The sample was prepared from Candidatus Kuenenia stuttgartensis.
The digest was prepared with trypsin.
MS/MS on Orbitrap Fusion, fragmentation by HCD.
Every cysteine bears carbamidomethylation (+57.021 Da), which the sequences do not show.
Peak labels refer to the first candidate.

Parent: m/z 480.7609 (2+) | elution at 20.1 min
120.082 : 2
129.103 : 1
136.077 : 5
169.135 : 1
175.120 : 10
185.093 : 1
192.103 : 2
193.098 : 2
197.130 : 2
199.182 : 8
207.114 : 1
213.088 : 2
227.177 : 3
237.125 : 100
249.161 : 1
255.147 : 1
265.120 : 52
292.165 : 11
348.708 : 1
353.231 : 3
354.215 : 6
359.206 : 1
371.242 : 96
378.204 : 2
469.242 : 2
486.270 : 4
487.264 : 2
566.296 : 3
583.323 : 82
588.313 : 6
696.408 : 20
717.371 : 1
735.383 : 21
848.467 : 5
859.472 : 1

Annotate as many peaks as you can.
mz,ion
175.120,y1+ +R
371.242,y3+ +PV
486.270,y4+ +D
583.323,y5+ +P
292.165,y5++
696.408,y6+ +I
348.708,y6++
859.472,y7+ +Y
265.120,b2+ +TY
378.204,b3+ +I
353.231,y3-H2O+
354.215,y3-NH3+
469.242,y4-NH3+
566.296,y5-NH3+
237.125,a2+
169.135,int. PV-CO
185.093,int. PD-CO
197.130,int. PV
213.088,int. PD
136.077,immonium Y

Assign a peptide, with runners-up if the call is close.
{"TYIPDPVR": 0.99}

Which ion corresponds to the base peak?
That peak, m/z 237.125, is a2+: the first 2 residues (TY), charge 1+, minus CO.

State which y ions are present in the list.
y1, y3, y4, y5, y6 and y7.

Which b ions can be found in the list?
b2 and b3.